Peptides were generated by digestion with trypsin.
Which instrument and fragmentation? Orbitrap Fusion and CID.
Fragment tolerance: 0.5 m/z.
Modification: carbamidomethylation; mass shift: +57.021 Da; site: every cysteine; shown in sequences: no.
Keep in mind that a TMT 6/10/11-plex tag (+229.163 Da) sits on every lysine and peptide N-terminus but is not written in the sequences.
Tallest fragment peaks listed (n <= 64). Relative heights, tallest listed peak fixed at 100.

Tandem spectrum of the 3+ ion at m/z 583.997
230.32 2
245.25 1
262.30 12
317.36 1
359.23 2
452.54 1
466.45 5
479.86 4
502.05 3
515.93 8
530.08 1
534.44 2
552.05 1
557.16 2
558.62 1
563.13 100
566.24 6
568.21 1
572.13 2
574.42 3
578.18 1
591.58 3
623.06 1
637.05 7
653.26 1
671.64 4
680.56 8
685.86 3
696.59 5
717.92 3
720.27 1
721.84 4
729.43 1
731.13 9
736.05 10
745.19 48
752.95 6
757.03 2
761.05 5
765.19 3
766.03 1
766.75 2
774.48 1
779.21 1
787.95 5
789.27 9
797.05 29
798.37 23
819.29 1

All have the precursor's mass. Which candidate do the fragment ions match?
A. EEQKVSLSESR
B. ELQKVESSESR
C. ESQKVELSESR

Option: C; peptide: ESQKVELSESR. Totals of matched b and y ions: 9 for A, 7 for B and 14 for C.

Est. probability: 0.99
Assigned peaks:
262.30 → y2
359.23 → b1
466.45 → b4^2
515.93 → b5^2
637.05 → b7^2
680.56 → b8^2
696.59 → y10^2
736.05 → b9-H2O^2
745.19 → b9^2